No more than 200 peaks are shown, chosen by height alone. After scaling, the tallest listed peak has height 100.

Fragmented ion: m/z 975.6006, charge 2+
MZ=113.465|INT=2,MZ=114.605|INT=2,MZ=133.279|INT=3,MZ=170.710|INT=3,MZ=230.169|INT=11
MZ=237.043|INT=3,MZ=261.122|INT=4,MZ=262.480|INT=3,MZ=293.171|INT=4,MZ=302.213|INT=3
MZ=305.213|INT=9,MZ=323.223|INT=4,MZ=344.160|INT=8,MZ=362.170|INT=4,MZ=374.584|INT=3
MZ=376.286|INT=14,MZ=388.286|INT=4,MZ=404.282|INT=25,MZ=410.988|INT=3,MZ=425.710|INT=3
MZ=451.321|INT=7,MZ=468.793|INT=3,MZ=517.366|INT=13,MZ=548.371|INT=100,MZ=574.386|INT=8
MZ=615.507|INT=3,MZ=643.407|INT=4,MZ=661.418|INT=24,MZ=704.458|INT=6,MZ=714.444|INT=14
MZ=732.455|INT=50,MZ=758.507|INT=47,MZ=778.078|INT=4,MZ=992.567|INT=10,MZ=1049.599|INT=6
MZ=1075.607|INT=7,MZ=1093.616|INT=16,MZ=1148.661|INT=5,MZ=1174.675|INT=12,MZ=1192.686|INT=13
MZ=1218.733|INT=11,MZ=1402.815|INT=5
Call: (tmtpro)-VLGSAPYTVPLPK(tmtpro)
Certainty: 0.99
Mods: a TMTpro tag on the N-terminus and a TMTpro tag on K13; Calculated mass: 1949.1847 Da; Bonds covered: 10 of 12; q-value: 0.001; Protein match: MICOS complex subunit Mic60 (Immt, Q8CAQ8); Location: 89-101; Protein's organism: Mus musculus; Neutral mass: 1949.187 Da; Termini: one end was not made by the enzyme; Order taken from the database: P6-Y7, P10-L11
Peak annotations: [(548.371, "y2"), (732.455, "b5"), (758.507, "y4"), (404.282, "b1"), (661.418, "b4"), (1093.616, "b8"), (376.286, "a1"), (714.444, "b5-18"), (517.366, "b2"), (1192.686, "b9"), (1174.675, "b9-18"), (1218.733, "y8"), (992.567, "b7"), (305.213, "tag ion"), (344.160, "internal PYT-18"), (574.386, "b3"), (451.321, "y1"), (1075.607, "b8-18"), (704.458, "a5"), (1402.815, "b11"), (362.170, "internal PYT"), (643.407, "b4-18"), (261.122, "internal PY")]

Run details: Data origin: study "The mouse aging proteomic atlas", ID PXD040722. Source organism: Mus musculus. Conditions of this sample: strain: C57BL/6J; genotype: wild type; mixed in run: ages 6, 15, 24 and 30 months. Enzyme used for proteolysis: trypsin. The mass spectrometer was Orbitrap Fusion Lumos.